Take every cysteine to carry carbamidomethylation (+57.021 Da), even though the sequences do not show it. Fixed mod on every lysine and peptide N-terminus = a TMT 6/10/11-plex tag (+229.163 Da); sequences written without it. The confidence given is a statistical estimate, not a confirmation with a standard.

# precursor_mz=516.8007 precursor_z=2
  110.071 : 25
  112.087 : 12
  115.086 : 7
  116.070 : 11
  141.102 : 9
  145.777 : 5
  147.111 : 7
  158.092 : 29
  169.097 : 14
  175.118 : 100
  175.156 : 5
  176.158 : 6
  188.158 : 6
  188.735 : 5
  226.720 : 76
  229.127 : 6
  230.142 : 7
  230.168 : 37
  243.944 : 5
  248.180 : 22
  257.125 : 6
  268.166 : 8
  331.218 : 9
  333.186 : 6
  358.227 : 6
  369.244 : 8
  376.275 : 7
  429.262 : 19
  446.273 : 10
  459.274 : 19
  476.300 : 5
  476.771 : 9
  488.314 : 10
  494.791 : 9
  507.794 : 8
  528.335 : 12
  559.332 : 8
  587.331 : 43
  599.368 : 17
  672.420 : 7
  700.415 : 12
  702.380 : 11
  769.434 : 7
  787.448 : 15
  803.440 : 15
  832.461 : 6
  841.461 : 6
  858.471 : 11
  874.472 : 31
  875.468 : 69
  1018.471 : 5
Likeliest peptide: TQQISAR, very high
Modifications: only the fixed ones | Elemental formula: C40[13C]4H78N13[15N]O14 | Calculated monoisotopic mass: 1031.5926 Da | Intensity explained: 43% | Bond coverage: 6 of 6 | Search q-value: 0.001 | Order not shown by the fragments: none
What each peak is: 175.118: y1 +R, 333.186: y3 +SA, 446.273: y4 +I, 702.380: y6 +QQ, 331.218: b1 +T, 459.274: b2 +Q, 587.331: b3 +Q, 700.415: b4 +I, 787.448: b5 +S, 158.092: y1-17, 229.127: y2-17, 769.434: b5-18, 841.461: b6-17, 559.332: a3, 672.420: a4, 507.794: precursor-18^2+, 112.087: imm R-17, 230.168: whole tag

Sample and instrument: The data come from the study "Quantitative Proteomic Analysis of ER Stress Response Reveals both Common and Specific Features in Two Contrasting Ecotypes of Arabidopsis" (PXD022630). organism=Arabidopsis thaliana. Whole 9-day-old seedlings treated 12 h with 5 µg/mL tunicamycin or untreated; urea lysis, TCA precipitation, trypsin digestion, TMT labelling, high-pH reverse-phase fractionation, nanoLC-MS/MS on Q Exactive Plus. Recorded for this sample: material: whole seedlings. The protease used was trypsin. Ions fragmented via HCD.